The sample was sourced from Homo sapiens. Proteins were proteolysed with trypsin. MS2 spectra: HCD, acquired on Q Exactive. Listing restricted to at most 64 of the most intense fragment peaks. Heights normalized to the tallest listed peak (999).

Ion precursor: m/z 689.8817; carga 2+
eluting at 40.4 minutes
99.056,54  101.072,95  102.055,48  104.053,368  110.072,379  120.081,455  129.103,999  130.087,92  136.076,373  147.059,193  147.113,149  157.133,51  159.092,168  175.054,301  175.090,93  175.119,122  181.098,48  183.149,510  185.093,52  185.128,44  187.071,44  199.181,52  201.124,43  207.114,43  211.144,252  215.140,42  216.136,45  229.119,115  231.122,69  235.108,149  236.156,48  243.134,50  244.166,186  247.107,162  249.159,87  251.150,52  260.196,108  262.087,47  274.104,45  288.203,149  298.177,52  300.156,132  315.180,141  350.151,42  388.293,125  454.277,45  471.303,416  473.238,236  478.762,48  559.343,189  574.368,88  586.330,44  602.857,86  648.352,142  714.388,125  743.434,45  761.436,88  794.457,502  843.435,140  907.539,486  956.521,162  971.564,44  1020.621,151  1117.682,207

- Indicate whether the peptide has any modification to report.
  Yes. What should be reported: carbamylation on the N-terminus.

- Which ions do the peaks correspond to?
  {"y1": 147.113, "y2": 260.196, "y3": 388.293, "y4": 574.368, "y6": 794.457, "y7": 907.539, "y7²⁺": 454.277, "y8": 1020.621, "y9": 1117.682, "y9²⁺": 559.343, "y10²⁺": 602.857, "b1": 175.054, "b2": 262.087, "y1-H2O": 129.103, "y1-NH3": 130.087, "a1": 147.059, "internal SPI": 298.177, "M immonium": 104.053, "Y immonium": 136.076, "W immonium": 159.092}

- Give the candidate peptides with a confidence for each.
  {"(+43.01)-MSPILGYWKIK": "strong, 85%"}

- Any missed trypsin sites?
  1, namely after K9.

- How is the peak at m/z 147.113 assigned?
  Ion: y1. m/z: 147.113. Corresponds to the last residue (K), charge 1+.